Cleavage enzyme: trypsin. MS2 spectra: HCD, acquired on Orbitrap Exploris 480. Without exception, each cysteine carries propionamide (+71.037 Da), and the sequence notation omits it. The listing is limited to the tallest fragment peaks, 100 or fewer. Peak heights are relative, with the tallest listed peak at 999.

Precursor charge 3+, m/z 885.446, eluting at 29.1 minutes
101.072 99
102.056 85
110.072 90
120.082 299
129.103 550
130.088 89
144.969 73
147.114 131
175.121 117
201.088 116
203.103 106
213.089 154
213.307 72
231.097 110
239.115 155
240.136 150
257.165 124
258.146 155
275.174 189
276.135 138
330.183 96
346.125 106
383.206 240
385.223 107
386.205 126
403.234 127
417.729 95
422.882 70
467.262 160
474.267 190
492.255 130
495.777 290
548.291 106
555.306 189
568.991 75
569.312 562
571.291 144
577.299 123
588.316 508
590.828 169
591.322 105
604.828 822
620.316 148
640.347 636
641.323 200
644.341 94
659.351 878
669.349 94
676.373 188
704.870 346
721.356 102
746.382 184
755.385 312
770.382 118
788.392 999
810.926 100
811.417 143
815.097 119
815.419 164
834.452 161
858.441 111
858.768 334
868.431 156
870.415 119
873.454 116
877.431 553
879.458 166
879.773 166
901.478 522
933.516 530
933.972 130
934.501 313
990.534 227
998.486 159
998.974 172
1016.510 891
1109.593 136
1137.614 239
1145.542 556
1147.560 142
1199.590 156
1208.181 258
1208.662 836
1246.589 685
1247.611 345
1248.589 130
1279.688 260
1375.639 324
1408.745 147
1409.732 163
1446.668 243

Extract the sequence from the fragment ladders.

From precursor m/z 885.446 and charge 3+, the neutral mass comes to 2653.316 Da.

Take water plus a proton (19.018) as the start and read the y series from the C-terminus:
y1 147.114: +128.096 = K
y2 275.174: +128.060 = Q
y3 403.234: +128.060 = Q
y4 474.267: +71.033 = A
y5 588.316: +114.049 = N
y6 659.351: +71.035 = A
y7 788.392: +129.041 = E
y8 901.478: +113.086 = L/I
y9 1016.510: +115.032 = D
y10 1145.542: +129.032 = E
y11 1246.589: +101.047 = T
y12 1375.639: +129.050 = E
y13 1446.668: +71.029 = A
Gap between the last y ion and the whole peptide (MH+): 1207.66 = an open gap

Reading the b ions from the N-terminus, with a proton (1.007) as the start:
b2 258.146: +257.139 = perhaps E + K, or R + T (order unknown)
b4 492.255: +234.109 = perhaps A + Y, or F + S, or H + P (order unknown)
b5 620.316: +128.061 = Q
b6 721.356: +101.040 = T
b7 834.452: +113.096 = L/I
b8 933.516: +99.064 = V
b9 990.534: +57.018 = G
b10 1137.614: +147.080 = F
b11 1208.662: +71.048 = A
b12 1279.688: +71.026 = A
b13 1408.745: +129.057 = E

That gives {257.139}{234.109}QTLVGFAAETEDLEANAQQK; these steps do not settle the rest. Each L may be isoleucine.

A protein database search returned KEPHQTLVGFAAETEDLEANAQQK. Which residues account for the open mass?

257.139 = KE (calculated 257.138)
234.109 = PH (calculated 234.112)
The peptide's calculated mass is 2653.298 Da.

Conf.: firm, 99%
Fragment assignments:
147.114  y1+ +K
275.174  y2+ +Q
403.234  y3+ +Q
474.267  y4+ +A
588.316  y5+ +N
659.351  y6+ +A
330.183  y6++
788.392  y7+ +E
901.478  y8+ +L
1016.510  y9+ +D
1145.542  y10+ +E
1246.589  y11+ +T
1375.639  y12+ +E
1446.668  y13+ +A
258.146  b2+ +KE
492.255  b4+ +PH
620.316  b5+ +Q
721.356  b6+ +T
834.452  b7+ +L
417.729  b7++
933.516  b8+ +V
467.262  b8++
990.534  b9+ +G
495.777  b9++
1137.614  b10+ +F
569.312  b10++
1208.662  b11+ +A
604.828  b11++
1279.688  b12+ +A
640.347  b12++
1408.745  b13+ +E
704.870  b13++
755.385  b14++ +T
877.431  b16++ +ED
933.972  b17++ +L
998.486  b18++ +E
129.103  y1-H2O+
130.088  y1-NH3+
385.223  y3-H2O+
386.205  y3-NH3+
571.291  y5-NH3+
770.382  y7-H2O+
240.136  b2-H2O+
746.382  b14-H2O++
811.417  b15-NH3++
868.431  b16-H2O++
879.458  p-H2O+++
879.773  p-NH3+++
201.088  int. AE
203.103  int. ET-CO
213.089  int. ET-H2O
231.097  int. ET
276.135  int. GFA
346.125  int. TED
101.072  imm Q
102.056  imm E
110.072  imm H
120.082  imm F